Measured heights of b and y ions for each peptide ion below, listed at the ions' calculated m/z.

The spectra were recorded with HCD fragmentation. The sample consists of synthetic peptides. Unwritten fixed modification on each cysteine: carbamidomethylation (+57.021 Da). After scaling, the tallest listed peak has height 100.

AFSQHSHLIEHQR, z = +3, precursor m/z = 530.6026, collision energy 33
175.119,53 y1
219.113,22 b2
440.236,48 y3
510.273,43 y8^2
569.279,63 y4
578.802,65 y9^2
682.363,100 y5
686.347,73 y11^2
795.447,59 y6
932.506,39 y7
1019.538,53 y8
1156.597,30 y9

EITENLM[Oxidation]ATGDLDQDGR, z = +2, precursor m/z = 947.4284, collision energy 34
175.119,100 y1
232.140,77 y2
243.134,30 b2
347.167,11 y3
473.224,15 b4
475.226,39 y4
524.239,12 y10^2
587.267,13 b5
590.253,22 y5
700.351,10 b6
703.337,37 y6
875.385,58 y8
976.433,74 y9
1047.470,81 y10
1194.505,18 y11

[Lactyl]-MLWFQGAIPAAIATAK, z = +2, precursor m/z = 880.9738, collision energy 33
147.113,18 y1
204.069,20 b1
218.150,13 y2
317.153,76 b2
319.198,22 y3
390.235,39 y4
503.232,40 b3
503.319,11 y5
574.356,23 y6
742.446,100 y8
835.381,10 b6
855.530,20 y9
926.567,8 y10
983.588,41 y11
1111.647,10 y12
1258.715,12 y13

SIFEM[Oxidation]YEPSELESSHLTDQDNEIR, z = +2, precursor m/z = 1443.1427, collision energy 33
175.119,99 y1
477.234,49 b4
531.289,88 y4
774.374,65 y6
990.449,100 y8
1240.592,74 y10
1969.910,75 y17

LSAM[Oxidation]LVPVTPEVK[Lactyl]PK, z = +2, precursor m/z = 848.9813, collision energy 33
147.113,46 y1
201.123,23 b2
244.166,70 y2
272.160,100 b3
444.282,21 y3
728.401,10 b7
827.470,15 b8
1165.683,14 y10
1425.802,14 y12

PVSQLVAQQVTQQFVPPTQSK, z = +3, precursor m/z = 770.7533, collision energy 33
147.113,2 y1
197.128,5 b2
234.145,3 y2
284.160,3 b3
329.182,11 y6^2
362.203,2 y3
412.219,8 b4
463.251,2 y4
525.303,16 b5
560.304,10 y5
624.372,20 b6
657.357,100 y6
695.409,7 b7
756.425,10 y7
823.467,5 b8
903.493,6 y8
951.526,9 b9
1031.552,3 y9
1050.594,5 b10
1151.642,2 b11
1159.611,1 y10
1260.658,2 y11
1279.700,1 b12

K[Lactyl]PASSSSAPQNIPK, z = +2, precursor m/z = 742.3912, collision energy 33
147.113,15 y1
244.166,74 y2
298.176,23 b2
357.250,4 y3
369.213,100 b3
456.245,24 b4
471.293,4 y4
507.249,3 b10^2
564.270,7 b11^2
620.812,6 b12^2
642.333,20 y13^2
696.404,30 y6
717.341,3 b7
767.441,7 y7
788.378,24 b8
854.473,13 y8
941.505,11 y9
1013.490,10 b10
1115.569,41 y11
1127.533,16 b11
1186.606,27 y12
1240.617,14 b12
1283.659,16 y13

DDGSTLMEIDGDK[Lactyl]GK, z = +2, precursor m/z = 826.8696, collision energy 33
147.113,13 y1
204.134,12 y2
231.061,25 b2
288.083,34 b3
375.115,10 b4
404.250,35 y3
476.162,4 b5
519.277,8 y4
576.299,49 y5
589.246,6 b6
691.326,53 y6
804.410,49 y7
933.452,57 y8
1064.493,100 y9
1177.577,34 y10
1278.625,11 y11

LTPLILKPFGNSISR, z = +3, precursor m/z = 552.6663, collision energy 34
175.119,9 y1
215.139,11 b2
262.151,3 y2
439.230,10 y8^2
462.267,4 y4
503.277,16 y9^2
559.819,6 y10^2
576.310,3 y5
616.362,14 y11^2
633.331,8 y6
672.904,12 y12^2
721.430,8 y13^2
780.400,9 y7
877.453,100 y8
1005.548,13 y9
1118.632,8 y10
1231.716,3 y11

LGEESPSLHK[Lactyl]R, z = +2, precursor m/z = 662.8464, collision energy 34
171.113,20 b2
175.119,24 y1
300.155,15 b3
375.235,10 y2
405.235,13 y6^2
429.198,5 b4
448.751,13 y7^2
512.294,23 y3
513.272,5 y8^2
516.230,5 b5
577.794,10 y9^2
606.304,18 y10^2
625.378,10 y4
712.410,12 y5
809.463,100 y6
896.495,49 y7
950.458,5 b9
1025.537,23 y8
1150.574,3 b10
1154.580,10 y9
1211.601,15 y10